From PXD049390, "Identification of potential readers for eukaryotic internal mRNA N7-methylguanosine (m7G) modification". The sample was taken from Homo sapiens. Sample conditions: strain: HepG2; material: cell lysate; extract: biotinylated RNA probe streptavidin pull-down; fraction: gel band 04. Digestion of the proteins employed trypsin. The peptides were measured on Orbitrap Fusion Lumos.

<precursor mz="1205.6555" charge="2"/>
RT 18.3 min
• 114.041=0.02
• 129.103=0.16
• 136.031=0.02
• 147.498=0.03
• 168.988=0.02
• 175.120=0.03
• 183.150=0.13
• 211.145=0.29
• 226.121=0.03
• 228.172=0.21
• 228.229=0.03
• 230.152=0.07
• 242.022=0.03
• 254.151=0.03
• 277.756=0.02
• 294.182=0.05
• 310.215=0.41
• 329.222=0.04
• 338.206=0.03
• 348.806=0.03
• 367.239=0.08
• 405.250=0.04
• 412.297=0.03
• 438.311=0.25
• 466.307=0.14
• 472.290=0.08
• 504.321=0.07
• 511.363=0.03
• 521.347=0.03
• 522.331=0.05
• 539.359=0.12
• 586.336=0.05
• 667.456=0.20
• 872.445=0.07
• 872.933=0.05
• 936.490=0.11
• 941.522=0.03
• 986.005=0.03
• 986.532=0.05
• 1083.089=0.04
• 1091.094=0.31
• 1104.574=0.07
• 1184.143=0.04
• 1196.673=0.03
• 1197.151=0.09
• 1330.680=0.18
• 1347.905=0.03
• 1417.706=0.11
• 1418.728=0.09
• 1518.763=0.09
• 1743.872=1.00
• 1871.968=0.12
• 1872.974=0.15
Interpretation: TKPIVKPQTSPEYGQGINPISR - 99%
Chemical formula: C107H176N30O33; Theoretical neutral mass: 2409.3016 Da; Explained intensity: 78%; Cleavages seen: 11 of 21; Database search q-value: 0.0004; Protein: Double-stranded RNA-binding protein Staufen homolog 1 (STAU1, O95793); Taxon: Homo sapiens; Measured neutral mass: 2409.296 Da; Order taken from the database: T1-K2, P3-V5, P7-Q8, P11-E12, G14-I17, P19-S21
Annotation: 175.120 y1 | 472.290 y4 | 586.336 y5 | 941.522 y9 | 1104.574 y10 | 1330.680 y12 | 1417.706 y13 | 1518.763 y14 | 1743.872 y16 | 872.445 y16(2+) | 1871.968 y17 | 936.490 y17(2+) | 1091.094 y20(2+) | 230.152 b2 | 539.359 b5 | 667.456 b6 | 521.347 b5-18 | 522.331 b5-17 | 511.363 a5 | 1196.673 precursor-18(2+) | 1197.151 precursor-17(2+) | 183.150 int PI-28 | 211.145 int PI | 226.121 int PQ | 228.172 int VK | 310.215 int PIV | 438.311 int KPIV | 1872.974 y17+i